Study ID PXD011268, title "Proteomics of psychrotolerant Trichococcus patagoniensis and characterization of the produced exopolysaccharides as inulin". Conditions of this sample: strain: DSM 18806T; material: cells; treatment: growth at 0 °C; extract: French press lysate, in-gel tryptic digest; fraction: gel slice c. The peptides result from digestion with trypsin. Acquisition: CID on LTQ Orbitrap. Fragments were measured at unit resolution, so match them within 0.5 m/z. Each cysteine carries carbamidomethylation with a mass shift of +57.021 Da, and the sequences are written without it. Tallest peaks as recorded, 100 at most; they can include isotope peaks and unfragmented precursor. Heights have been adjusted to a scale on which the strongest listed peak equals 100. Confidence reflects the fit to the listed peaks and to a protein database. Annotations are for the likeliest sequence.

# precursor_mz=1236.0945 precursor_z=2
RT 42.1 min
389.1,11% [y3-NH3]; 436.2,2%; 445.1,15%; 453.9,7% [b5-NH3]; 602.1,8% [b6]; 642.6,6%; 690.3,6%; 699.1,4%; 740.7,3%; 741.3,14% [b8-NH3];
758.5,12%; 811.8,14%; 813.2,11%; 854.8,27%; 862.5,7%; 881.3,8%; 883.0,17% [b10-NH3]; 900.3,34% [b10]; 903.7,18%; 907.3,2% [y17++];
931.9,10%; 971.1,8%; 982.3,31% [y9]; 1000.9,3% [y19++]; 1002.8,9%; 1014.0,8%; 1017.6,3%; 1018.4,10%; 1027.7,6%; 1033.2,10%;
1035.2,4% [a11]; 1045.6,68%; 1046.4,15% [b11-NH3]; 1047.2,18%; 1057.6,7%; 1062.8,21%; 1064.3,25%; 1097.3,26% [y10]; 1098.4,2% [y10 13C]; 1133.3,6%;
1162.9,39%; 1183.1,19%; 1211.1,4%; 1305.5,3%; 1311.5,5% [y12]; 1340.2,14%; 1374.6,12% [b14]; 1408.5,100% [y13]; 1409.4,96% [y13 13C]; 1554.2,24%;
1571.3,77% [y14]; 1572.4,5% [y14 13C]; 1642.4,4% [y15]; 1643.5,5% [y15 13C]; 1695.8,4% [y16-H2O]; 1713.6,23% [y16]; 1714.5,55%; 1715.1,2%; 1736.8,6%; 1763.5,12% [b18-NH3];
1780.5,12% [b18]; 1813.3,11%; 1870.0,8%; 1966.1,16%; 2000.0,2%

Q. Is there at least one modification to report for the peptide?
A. No modifications to list.

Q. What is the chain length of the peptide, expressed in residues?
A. It contains 24 residues.

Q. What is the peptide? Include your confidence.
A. ALGDNMGVAAYPTIDFGSGEVQMK, 99%

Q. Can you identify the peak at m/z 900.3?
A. That peak, m/z 900.3, is b10: the first 10 residues (ALGDNMGVAA), charge 1+.

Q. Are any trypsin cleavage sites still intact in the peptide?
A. No site was missed.

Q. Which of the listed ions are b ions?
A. b6, b10, b14 and b18.

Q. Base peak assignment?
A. What appears at m/z 1408.5 is y13, namely the last 13 residues (PTIDFGSGEVQMK), charge 1+.